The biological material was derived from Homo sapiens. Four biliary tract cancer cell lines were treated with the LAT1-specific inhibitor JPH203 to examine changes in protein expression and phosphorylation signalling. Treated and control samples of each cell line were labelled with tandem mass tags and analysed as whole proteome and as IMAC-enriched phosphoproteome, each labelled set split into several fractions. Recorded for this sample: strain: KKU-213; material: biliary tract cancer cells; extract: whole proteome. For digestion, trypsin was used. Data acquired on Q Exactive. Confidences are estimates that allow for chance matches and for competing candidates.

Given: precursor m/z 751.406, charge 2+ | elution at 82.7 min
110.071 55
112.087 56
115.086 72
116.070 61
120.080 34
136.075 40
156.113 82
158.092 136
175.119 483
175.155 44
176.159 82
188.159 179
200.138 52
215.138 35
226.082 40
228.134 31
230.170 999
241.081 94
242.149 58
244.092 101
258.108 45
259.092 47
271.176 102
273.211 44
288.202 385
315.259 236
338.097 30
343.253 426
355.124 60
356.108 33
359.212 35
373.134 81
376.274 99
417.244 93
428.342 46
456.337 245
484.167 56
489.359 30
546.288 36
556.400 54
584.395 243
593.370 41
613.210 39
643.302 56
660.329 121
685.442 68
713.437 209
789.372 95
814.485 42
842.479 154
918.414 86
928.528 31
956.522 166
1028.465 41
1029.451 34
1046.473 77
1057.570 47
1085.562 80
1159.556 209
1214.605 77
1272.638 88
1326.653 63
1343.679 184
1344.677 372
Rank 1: (+229.16)-LLQEENEELR
How sure: 99%
Mods: a TMT 6/10/11-plex tag on the N-terminus | Chemical formula: C61[13C]4H109N16[15N]O23 | Bonds covered: 9 of 9 | Protein match: Tight junction-associated protein 1 (TJAP1, Q5JTD0) | Species: Homo sapiens | Precursor neutral mass: 1500.797 Da | Stretches of unproven order: none
What each peak is:
110.071 55 ?
112.087 56 imm. R-NH3
115.086 72 ?
116.070 61 ?
120.080 34 ?
136.075 40 ?
156.113 82 ?
158.092 136 y1-NH3
175.119 483 y1
175.155 44 ?
176.159 82 ?
188.159 179 ?
200.138 52 ?
215.138 35 ?
226.082 40 int(EN-H2O)
228.134 31 ?
230.170 999 intact tag
241.081 94 int(EE-H2O)
242.149 58 int(LQ)
244.092 101 int(EN)
258.108 45 int(QE)
259.092 47 int(EE)
271.176 102 y2-NH3
273.211 44 ?
288.202 385 y2
315.259 236 a1
338.097 30 ?
343.253 426 b1
355.124 60 int(EEN-H2O)
356.108 33 ?
359.212 35 ?
373.134 81 int(EEN)
376.274 99 ?
417.244 93 y3
428.342 46 a2
456.337 245 b2
484.167 56 ?
489.359 30 ?
546.288 36 y4
556.400 54 a3
584.395 243 b3
593.370 41 ?
613.210 39 ?
643.302 56 y5-NH3
660.329 121 y5
685.442 68 a4
713.437 209 b4
789.372 95 y6
814.485 42 a5
842.479 154 b5
918.414 86 y7
928.528 31 a6
956.522 166 b6
1028.465 41 y8-H2O
1029.451 34 y8-NH3
1046.473 77 y8
1057.570 47 a7
1085.562 80 b7
1159.556 209 y9
1214.605 77 b8
1272.638 88 ?
1326.653 63 ?
1343.679 184 ?
1344.677 372 ?